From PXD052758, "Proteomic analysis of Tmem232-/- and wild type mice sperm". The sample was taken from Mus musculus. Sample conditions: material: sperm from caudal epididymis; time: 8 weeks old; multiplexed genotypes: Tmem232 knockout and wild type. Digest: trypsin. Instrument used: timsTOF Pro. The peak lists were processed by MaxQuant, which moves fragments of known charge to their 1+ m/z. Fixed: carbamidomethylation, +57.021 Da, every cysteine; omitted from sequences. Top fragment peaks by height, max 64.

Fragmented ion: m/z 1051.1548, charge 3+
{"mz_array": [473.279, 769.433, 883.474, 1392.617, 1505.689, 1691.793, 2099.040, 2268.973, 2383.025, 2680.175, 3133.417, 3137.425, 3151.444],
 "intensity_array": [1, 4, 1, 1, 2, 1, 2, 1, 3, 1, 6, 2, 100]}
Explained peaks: 473.279 (y4), 769.433 (y7), 883.474 (y8), 1392.617 (b11), 1505.689 (b12), 1691.793 (b14), 2268.973 (b19), 2383.025 (b20), 3151.444 (precursor)
Candidate: MKGQCEKCQEILSVDCSTNNPAQANLR (prob. 0.60) or none of these (prob. 0.40)
Precursor neutral mass: 3150.443 Da